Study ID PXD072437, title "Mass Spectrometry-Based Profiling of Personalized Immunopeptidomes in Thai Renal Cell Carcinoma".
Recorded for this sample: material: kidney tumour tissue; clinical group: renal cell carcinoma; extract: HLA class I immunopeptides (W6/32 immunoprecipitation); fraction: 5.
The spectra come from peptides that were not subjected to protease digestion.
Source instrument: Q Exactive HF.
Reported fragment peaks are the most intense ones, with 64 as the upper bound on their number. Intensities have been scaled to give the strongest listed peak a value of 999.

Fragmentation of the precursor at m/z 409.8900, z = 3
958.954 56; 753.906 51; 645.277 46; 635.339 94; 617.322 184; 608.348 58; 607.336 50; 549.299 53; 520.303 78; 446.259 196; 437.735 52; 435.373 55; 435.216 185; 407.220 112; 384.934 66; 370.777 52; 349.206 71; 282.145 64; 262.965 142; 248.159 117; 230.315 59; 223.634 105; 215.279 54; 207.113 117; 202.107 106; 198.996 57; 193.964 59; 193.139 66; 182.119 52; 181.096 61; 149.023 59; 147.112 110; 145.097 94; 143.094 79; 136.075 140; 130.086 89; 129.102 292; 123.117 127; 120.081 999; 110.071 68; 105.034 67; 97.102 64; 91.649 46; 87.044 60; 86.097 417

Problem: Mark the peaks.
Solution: imm(L/I) (86.097); imm(F) (120.081); y1-H2O (129.102); y1-NH3 (130.086); y1 (147.112); y4++ (223.634); y2 (248.159); y3 (349.206); a3 (407.220); b3 (435.216); y4 (446.259); a5 (607.336); b5-H2O (617.322); b5 (635.339)

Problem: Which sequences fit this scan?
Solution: RMFLSFPTTK, confident, 99%

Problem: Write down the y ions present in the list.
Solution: y1, y2, y3 and y4.